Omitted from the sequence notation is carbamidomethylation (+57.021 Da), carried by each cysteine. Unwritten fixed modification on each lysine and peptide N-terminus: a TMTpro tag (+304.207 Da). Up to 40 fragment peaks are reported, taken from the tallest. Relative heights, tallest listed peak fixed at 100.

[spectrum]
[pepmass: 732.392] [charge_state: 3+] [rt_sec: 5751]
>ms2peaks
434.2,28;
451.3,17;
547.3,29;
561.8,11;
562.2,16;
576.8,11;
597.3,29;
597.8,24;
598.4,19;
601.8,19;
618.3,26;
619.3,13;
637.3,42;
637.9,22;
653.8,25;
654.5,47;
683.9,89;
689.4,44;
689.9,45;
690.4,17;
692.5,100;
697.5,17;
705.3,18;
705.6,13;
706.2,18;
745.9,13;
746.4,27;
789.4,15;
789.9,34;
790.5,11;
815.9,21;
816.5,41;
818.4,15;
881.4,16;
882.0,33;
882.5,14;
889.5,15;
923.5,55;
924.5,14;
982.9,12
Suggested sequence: IGEEGQGFAIALSALDSGR (highly likely, 90%)
Mods: only the fixed ones
Elemental formula: C89[13C]7H156N24[15N]2O32
Monoisotopic mass: 2194.1555 Da
Intensity explained: 30%
Backbone bonds with an ion: 7 of 18
Precursor neutral mass: 2194.154 Da
Order not shown by the fragments: I1-A9, D16-R19
Ions assigned:
| m/z | ion |
|---|---|
| 434.2 | y4 |
| 547.3 | y5 |
| 618.3 | y6 |
| 705.3 | y7 |
| 818.4 | y8 |
| 597.3 | b9²⁺ |
| 653.8 | b10²⁺ |
| 689.9 | b11²⁺ |
| 745.9 | b12²⁺ |
| 789.9 | b13²⁺ |
| 882.0 | b15²⁺ |
| 889.5 | y9 or y18²⁺ |
| 619.3 | y6 isotope |

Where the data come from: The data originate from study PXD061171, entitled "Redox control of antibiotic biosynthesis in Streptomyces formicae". This sample is of Streptomyces formicae origin. Proteins were proteolysed with trypsin. Fragmentation: CID; instrument: Orbitrap Eclipse. Low-resolution MS/MS; allow 0.5 m/z on fragment masses.